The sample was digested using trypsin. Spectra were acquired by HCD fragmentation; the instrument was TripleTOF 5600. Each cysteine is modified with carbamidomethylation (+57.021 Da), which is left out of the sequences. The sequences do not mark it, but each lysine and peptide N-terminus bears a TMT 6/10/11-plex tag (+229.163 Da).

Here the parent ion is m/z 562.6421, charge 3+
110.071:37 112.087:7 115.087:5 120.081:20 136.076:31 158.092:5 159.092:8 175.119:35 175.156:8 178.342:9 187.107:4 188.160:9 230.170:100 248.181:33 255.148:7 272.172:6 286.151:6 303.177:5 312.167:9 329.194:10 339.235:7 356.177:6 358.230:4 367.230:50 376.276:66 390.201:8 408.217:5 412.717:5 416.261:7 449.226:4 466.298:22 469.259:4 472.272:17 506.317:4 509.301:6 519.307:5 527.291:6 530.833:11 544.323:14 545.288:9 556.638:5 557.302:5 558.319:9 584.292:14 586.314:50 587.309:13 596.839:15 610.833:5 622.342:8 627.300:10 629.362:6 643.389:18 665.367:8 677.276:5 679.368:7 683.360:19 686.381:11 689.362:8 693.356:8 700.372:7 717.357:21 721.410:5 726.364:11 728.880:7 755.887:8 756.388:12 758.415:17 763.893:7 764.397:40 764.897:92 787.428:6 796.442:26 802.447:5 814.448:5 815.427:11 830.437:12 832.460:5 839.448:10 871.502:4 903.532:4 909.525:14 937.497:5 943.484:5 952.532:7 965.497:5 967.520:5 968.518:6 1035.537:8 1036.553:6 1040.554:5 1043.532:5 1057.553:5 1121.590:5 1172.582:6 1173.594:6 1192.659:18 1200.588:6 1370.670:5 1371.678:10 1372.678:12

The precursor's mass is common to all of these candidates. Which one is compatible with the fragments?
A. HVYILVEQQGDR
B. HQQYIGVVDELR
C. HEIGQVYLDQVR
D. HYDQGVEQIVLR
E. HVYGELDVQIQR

HVYGELDVQIQR, option E.

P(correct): 0.99
What each peak is:
- immonium H, 110.071
- immonium R-NH3, 112.087
- immonium Y, 136.076
- y1-NH3, 158.092
- y1, 175.119
- whole tag, 230.170
- y2-NH3, 286.151
- y2, 303.177
- a1, 339.235
- b1, 367.230
- b5(2+), 408.217
- y3, 416.261
- b2, 466.298
- y4-NH3, 527.291
- y4, 544.323
- precursor-H2O(3+), 556.638
- b3, 629.362
- y5, 643.389
- b4, 686.381
- y6, 758.415
- a5, 787.428
- b5, 815.427
- y7, 871.502
- b7, 1043.532
- y9, 1057.553